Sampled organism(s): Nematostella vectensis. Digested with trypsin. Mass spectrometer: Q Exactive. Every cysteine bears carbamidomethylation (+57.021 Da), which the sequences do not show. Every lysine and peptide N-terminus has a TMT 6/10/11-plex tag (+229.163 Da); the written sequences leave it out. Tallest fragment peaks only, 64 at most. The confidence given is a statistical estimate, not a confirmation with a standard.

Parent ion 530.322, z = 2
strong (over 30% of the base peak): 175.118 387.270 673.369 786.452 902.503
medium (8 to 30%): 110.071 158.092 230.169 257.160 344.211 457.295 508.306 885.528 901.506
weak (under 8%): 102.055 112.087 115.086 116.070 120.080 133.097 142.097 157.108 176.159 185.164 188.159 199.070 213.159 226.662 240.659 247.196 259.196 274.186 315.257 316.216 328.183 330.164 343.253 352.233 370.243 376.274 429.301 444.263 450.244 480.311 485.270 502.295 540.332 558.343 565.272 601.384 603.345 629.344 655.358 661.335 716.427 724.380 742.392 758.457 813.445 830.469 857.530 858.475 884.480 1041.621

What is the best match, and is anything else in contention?
NLTDLVR (99%)

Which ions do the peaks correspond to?
y1 at 175.118, y2 at 274.186, y3 at 387.270, y4 at 502.295, y5 at 603.345, y6 at 716.427, b1 at 344.211, b2 at 457.295, b3 at 558.343, b4 at 673.369, b5 at 786.452, b6 at 885.528, y1-H2O at 157.108, y1-NH3 at 158.092, y2-NH3 at 257.160, y3-NH3 at 370.243, y4-NH3 at 485.270, b3-H2O at 540.332, b4-H2O at 655.358, a1 at 316.216, a2 at 429.301, a5 at 758.457, a6 at 857.530, int LV-CO at 185.164, int LV at 213.159, int DLV at 328.183, int LTD at 330.164, immonium R-NH3 at 112.087, whole tag at 230.169

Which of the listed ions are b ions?
b1, b2, b3, b4, b5 and b6.